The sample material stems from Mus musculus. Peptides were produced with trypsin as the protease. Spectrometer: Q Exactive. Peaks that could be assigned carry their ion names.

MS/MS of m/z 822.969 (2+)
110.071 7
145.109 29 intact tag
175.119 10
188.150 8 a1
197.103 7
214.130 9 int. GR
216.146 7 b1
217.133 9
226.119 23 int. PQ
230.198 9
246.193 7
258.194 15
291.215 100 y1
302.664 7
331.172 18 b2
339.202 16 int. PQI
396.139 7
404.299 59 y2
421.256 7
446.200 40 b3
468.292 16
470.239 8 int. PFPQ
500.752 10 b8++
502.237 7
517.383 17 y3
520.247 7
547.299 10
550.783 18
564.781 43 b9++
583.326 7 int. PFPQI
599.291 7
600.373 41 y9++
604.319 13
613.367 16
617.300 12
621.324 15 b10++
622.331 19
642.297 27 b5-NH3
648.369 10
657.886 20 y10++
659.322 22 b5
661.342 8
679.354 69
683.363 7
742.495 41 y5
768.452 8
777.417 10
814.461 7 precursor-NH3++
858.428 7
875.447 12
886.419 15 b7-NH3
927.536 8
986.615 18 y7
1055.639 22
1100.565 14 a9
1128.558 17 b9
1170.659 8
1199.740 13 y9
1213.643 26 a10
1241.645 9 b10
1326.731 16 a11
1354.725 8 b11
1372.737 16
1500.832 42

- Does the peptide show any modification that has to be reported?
  Yes, modified as follows: an iTRAQ 4-plex tag on the N-terminus and an iTRAQ 4-plex tag on K12.

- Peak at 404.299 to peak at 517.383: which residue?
  The gap comes to 113.084. The residue that fits is leucine or isoleucine (L/I), residue mass 113.084.

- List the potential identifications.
  (+144.10)-ADDGRPFPQIIK(+144.10) 99%

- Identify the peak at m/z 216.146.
  m/z: 216.146 | Ion: b1 | Description: the first residue (A), charge 1+

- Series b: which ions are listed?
  b1, b2, b3, b5, b8, b9, b10 and b11.

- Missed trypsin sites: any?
  Zero missed sites.

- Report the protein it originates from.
  Fructose-bisphosphate aldolase (Aldoart2, A6ZI47), residues 88 to 99.